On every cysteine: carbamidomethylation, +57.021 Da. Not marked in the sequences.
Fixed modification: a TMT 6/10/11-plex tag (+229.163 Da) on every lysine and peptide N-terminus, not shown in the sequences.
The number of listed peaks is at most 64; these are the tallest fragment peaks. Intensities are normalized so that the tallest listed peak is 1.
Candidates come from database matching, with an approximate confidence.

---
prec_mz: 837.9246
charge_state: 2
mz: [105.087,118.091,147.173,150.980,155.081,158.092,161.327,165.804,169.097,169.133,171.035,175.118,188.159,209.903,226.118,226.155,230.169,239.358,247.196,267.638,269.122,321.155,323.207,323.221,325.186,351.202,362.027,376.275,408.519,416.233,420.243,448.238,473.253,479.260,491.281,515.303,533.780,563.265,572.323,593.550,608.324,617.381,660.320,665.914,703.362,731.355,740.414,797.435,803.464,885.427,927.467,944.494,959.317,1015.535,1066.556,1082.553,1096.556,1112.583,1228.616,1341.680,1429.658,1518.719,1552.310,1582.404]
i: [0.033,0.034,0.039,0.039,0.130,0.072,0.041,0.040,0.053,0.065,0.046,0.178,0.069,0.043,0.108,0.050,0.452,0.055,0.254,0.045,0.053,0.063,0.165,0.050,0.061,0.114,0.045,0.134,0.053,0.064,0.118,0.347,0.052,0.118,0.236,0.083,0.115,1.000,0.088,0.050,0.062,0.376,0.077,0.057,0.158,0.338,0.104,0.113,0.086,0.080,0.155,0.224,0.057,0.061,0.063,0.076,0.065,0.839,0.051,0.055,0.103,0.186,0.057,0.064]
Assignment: W(+31.99)DPAPGPVQQYR 90%
Molecular formula: C73[13C]4H112N19[15N]O22; Explained intensity: 57%; Backbone bonds with an ion: 6 of 11; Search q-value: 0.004; Protein match: Collagen alpha-1(XII) chain (Col12a1, Q60847); Location: 1956-1967; Observed mass: 1673.835 Da; Stretches of unproven order: P5-G6, P7-Y11
Peak labels: 155.081 PG internal, 158.092 y1-NH3, 169.097 PA internal, 175.118 y1, 226.118 APG internal, 230.169 whole tag, 321.155 y2-NH3, 325.186 PVQ internal, 351.202 PGPV internal, 420.243 a1, 448.238 b1, 479.260 PGPVQ internal, 563.265 b2, 660.320 b3, 703.362 a4, 731.355 b4, 885.427 b6, 927.467 y8-NH3, 944.494 y8, 1015.535 y9, 1112.583 y10

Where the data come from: Organism(s): Mus musculus. Ex vivo enhanced RNA interactome capture (eRIC) was used to define the RNA-bound proteomes of mouse brain, kidney and liver, comparing UV-crosslinked organ cryosections with non-crosslinked controls and with the total proteome input. Organ cryosections UV-crosslinked (254 nm) or not, lysed, poly(A) RNPs captured on LNA2.T beads and RNase-eluted; SP3 digestion, TMT10plex labelling, high-pH fractionation; nano-LC C18 on Orbitrap Fusion Lumos, positive DDA. The sample: strain: C57BL/6J; genotype: wild type. Digestion enzyme: trypsin. The instrument used was Orbitrap Fusion Lumos.